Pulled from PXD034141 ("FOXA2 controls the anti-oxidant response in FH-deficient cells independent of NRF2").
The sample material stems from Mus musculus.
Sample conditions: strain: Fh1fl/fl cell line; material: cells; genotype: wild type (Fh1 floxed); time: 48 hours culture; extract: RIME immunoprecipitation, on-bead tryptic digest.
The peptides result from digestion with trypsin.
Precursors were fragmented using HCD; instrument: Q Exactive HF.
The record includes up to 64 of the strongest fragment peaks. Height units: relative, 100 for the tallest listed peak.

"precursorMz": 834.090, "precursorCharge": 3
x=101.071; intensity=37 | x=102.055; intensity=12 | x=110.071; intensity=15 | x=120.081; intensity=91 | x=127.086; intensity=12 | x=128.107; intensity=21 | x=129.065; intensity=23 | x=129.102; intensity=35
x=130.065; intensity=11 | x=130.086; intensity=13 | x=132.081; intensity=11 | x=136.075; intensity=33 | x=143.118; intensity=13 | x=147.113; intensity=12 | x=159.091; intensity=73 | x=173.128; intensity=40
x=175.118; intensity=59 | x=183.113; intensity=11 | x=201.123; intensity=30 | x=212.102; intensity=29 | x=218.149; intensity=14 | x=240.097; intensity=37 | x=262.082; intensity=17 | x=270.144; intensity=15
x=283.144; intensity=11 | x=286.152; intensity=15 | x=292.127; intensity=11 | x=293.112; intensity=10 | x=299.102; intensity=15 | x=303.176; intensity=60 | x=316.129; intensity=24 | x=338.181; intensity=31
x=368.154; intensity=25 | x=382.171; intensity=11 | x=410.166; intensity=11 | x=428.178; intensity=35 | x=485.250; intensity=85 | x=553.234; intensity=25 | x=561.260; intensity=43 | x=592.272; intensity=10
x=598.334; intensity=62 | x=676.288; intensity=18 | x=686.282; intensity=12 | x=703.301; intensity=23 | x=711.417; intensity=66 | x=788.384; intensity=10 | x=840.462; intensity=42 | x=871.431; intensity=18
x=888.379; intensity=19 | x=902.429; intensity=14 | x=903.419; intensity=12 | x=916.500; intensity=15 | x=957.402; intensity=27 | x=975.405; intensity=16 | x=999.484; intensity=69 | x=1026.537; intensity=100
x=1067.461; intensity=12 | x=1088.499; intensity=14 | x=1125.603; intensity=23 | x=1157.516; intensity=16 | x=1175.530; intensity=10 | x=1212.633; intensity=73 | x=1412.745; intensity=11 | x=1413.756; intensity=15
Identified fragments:
mz,ion
101.071,imm(Q)
102.055,imm(E)
120.081,imm(F)
136.075,imm(Y)
159.091,imm(W)
173.128,a2
175.118,y1
183.113,b2-H2O
201.123,b2
286.152,int VW
316.129,int WE
338.181,y2
428.178,int PGTGD
485.250,y3
598.334,y4
711.417,y5
840.462,y6
903.419,b9
1026.537,y7
1088.499,b11
1125.603,y8
1157.516,b12-H2O
1175.530,b12
1212.633,y9
1412.745,y11
1413.756,y11 iso1
Rank 1: VTPGTGDFQGQSISVWELLFYR [99%]
Mods: none
Intensity explained: 57%
Cleavages seen: 13 of 21
Organism: Mus musculus
Measured neutral mass: 2499.248 Da
Order taken from the database: V1-T2, P3-Q9, G10-Q11